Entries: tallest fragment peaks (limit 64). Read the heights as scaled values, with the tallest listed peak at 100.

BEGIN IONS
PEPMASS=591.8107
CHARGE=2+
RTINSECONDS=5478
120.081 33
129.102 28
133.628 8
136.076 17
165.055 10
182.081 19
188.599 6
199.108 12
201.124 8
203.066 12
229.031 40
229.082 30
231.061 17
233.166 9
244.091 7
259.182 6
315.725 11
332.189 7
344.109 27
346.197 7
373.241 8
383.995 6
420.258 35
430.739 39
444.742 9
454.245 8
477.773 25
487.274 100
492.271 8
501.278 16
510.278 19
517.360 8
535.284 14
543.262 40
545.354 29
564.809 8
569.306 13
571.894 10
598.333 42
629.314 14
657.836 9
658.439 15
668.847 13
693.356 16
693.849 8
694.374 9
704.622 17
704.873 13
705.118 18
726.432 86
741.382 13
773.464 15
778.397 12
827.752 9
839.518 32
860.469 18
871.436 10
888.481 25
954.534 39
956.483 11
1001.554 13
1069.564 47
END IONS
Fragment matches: 182.081: y1+, 598.333: y4+, 726.432: y5+, 839.518: y6+, 420.258: y6++, 954.534: y7+, 477.773: y7++, 1069.564: y8+, 535.284: y8++, 229.082: b2+, 344.109: b3+, 741.382: b6+, 1001.554: b8+, 501.278: b8++, 871.436: b7-NH3+, 492.271: b8-H2O++, 203.066: int(DD-CO), 231.061: int(DD), 545.354: int(LKRF), 120.081: imm. F, 136.076: imm. Y
Peptide: (+42.01)-ADDLKRFLY
Reliability: confident, 99%
Mass error: -1.0 ppm
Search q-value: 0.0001
From protein: Ragulator complex protein LAMTOR3 (LAMTOR3, Q9UHA4)
Location: 2-10
Species: Homo sapiens
Measured neutral mass: 1181.607 Da
Order not fixed by the main ion series: F7-L8

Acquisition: Sample: Homo sapiens. Experimental condition: material: frontal cortex; clinical group: Alzheimer's disease. Proteins were proteolysed with Lys-N. Spectra from Orbitrap Eclipse, fragmentation method HCD.